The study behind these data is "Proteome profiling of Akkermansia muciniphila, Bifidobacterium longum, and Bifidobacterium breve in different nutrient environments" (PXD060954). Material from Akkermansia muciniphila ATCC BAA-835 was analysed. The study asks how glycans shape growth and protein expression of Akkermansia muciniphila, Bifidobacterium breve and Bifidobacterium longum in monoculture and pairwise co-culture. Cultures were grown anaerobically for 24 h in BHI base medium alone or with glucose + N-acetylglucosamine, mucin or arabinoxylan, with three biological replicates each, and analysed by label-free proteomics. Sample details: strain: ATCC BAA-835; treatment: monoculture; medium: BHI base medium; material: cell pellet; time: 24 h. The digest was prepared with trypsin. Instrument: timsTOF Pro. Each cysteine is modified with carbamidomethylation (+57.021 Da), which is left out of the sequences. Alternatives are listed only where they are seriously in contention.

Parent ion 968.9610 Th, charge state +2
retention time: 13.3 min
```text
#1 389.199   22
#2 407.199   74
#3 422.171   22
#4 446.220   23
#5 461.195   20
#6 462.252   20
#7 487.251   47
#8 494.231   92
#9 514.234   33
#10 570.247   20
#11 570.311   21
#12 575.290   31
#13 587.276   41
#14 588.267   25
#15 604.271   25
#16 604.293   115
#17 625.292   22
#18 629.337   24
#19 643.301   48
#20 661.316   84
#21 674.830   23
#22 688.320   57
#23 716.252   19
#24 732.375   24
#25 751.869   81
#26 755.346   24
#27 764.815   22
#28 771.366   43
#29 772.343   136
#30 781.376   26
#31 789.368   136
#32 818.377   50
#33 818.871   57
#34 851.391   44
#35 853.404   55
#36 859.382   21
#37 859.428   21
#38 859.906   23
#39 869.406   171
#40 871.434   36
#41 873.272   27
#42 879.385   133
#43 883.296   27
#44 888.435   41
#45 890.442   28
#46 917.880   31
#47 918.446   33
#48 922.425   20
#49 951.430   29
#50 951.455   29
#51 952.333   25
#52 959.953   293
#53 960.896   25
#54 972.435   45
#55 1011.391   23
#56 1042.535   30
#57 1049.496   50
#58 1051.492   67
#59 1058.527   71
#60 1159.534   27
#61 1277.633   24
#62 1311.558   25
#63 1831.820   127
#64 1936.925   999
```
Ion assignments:
- y3 +MEK, 407.199
- y4 +S, 494.231
- y8, 879.385
- y10 +GI, 1049.496
- y16(2+), 818.377
- y18(2+) +VT, 918.446
- b4, 389.199
- b6 +TN, 604.293
- b7 +G, 661.316
- b8 +Q, 789.368
- b9 +V, 888.435
- b11 +GI, 1058.527
- y5-18, 575.290
- y17-18(2+), 859.906
- b6-17, 587.276
- b7-18, 643.301
- b8-18, 771.366
- b8-17, 772.343
- precursor-18(2+), 959.953
- precursor, 1936.925
- y16(2+) 13C, 818.871
Candidate peptides:
- TVTSTNGQVGIGDNVSMEK: 0.99
PTMs: none
Theoretical neutral mass: 1935.9208 Da
Intensity explained: 63%
Protein match: Outer membrane autotransporter barrel domain protein (Amuc_0687, B2UPY9)
Specificity: one end was not made by the enzyme
Residues whose order the peaks leave open: V2-T3, T5-N6, G10-I11, G12-V15, M17-K19